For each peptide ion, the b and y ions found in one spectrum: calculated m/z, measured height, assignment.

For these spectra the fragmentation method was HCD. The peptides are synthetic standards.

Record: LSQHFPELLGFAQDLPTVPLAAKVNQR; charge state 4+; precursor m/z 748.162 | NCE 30
```text
175.119(15) y1
201.123(43) b2
329.182(9) b3
393.733(8) y7^2+
417.220(21) y3
420.206(27) b7^2+
431.926(99) y12^3+
466.241(22) b4
469.621(12) y13^3+
476.748(57) b8^2+
498.801(216) y9^2+
516.289(28) y4
533.290(46) b9^2+
548.335(51) y10^2+
550.649(33) y15^3+
561.801(97) b10^2+
574.328(22) y16^3+
598.859(34) y11^2+
613.309(126) b5
635.335(79) b11^2+
644.384(22) y5
647.385(999) y12^2+
670.854(46) b12^2+
680.053(21) y19^3+
703.928(260) y13^2+
715.421(36) y6
734.883(39) b13^2+
761.441(339) y14^2+
786.458(23) y7
792.396(98) b14^2+
825.470(303) y15^2+
839.405(91) b7
860.989(168) y16^2+
899.542(13) y8
952.489(154) b8
959.519(14) y26^3+
963.034(149) y18^2+
996.595(333) y9
1065.573(140) b9
1122.594(129) b10
1196.711(14) y11
1269.663(54) b11
1293.764(74) y12
1340.700(45) b12
```

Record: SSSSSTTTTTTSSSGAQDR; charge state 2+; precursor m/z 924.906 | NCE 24
```text
175.071(43) b2
175.119(92) y1
290.146(147) y2
349.135(84) b4
418.204(163) y3
436.167(90) b5
489.242(78) y4
537.215(142) b6
546.263(393) y5
633.295(414) y6
638.263(190) b7
720.327(558) y7
739.310(166) b8
750.842(113) y15^2+
794.358(169) y16^2+
807.359(902) y8
837.874(383) y17^2+
840.358(135) b9
908.407(929) y9
941.406(146) b10
1009.454(999) y10
1042.453(136) b11
1110.502(929) y11
1129.485(61) b12
1211.550(847) y12
1216.518(47) b13
1303.550(57) b14
1312.598(679) y13
1413.645(317) y14
1431.608(65) b16
1500.677(150) y15
1674.694(50) b18
1674.741(50) y17
```

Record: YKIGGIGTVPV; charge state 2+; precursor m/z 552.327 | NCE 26
```text
118.086(2) y1
215.139(999) y2
292.166(32) b2
314.207(18) y3
395.727(3) b8^2+
405.250(10) b3
445.261(4) b9^2+
462.271(5) b4
472.277(4) y5
493.787(6) b10^2+
519.293(6) b5
585.361(1) y6
632.377(34) b6
642.382(2) y7
689.398(12) b7
699.404(2) y8
790.446(36) b8
812.488(10) y9
889.514(441) b9
940.583(3) y10
```

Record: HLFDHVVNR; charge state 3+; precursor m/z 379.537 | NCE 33
```text
175.119(565) y1
251.150(429) b2
289.162(190) y2
312.682(151) y5^2+
325.656(176) b5^2+
370.196(67) y6^2+
388.230(999) y3
398.219(93) b3
443.730(80) y7^2+
487.299(693) y4
500.272(17) y8^2+
513.246(619) b4
624.358(179) y5
650.305(131) b5
739.385(107) y6
886.453(22) y7
```

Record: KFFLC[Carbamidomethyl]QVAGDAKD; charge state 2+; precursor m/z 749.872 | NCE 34
```text
134.045(246) y1
262.140(999) y2
276.171(340) b2
333.177(795) y3
423.239(268) b3
448.204(118) y4
505.225(419) y5
536.323(209) b4
576.262(676) y6
675.331(265) y7
683.353(148) b12^2+
696.354(250) b5
803.389(177) y8
824.412(275) b6
923.481(390) b7
963.420(309) y9
994.518(193) b8
1076.504(194) y10
1166.566(350) b10
1223.573(239) y11
1237.603(140) b11
1370.641(137) y12
```

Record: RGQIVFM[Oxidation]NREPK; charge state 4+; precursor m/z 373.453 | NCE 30
```text
147.113(359) y1
171.598(38) b3^2+
214.130(172) b2
244.166(515) y2
342.188(999) b3
395.697(78) y6^2+
455.272(495) b4
469.232(532) y7^2+
518.766(224) y8^2+
529.309(32) y4
575.308(73) y9^2+
643.352(123) y5
790.388(65) y6
```

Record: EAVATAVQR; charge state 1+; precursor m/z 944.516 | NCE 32
```text
175.119(999) y1
201.087(162) b2
300.155(303) b3
303.178(188) y2
371.193(273) b4
402.246(130) y3
472.240(251) b5
473.283(190) y4
543.277(460) b6
642.346(146) b7
815.473(528) y8
```